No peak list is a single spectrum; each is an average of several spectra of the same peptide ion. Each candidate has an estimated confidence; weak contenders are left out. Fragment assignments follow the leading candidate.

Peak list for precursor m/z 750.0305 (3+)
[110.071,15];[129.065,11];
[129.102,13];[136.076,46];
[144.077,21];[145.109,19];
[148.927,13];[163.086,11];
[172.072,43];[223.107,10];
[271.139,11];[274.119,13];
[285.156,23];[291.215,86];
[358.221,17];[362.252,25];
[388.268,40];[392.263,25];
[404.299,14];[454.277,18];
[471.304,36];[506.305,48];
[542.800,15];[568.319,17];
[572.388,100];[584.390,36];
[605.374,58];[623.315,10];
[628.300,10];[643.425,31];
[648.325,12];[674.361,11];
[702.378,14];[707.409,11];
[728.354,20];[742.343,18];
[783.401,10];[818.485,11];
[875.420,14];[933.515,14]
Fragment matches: 291.215: y1 +K(itraq4); 454.277: y2 +Y; 568.319: y3 +N; 728.354: y4 +C(cam); 875.420: y5 +F; 358.221: b2 +(itraq4)-NV; 471.304: b3 +L; 584.390: b4 +I; 542.800: b8^2; 110.071: immonium H; 136.076: immonium Y; 145.109: cleaved tag
Interpretation: (itraq4)-NVLIHSFEC(cam)EFC(cam)NYK(itraq4) 99%
Modified residues: an iTRAQ 4-plex tag on the N-terminus, carbamidomethylation on C9, carbamidomethylation on C12 and an iTRAQ 4-plex tag on K15; Formula: C95[13C]6H150N24[15N]2O28S2; Calculated mass: 2247.0696 Da; Matched intensity: 35%; Backbone bonds with an ion: 9 of 14; Residues whose order the peaks leave open: N1-V2, H5-E8, C9-E10

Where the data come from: Sample origin: Plasmodium falciparum. The experiment used HCD for fragmentation.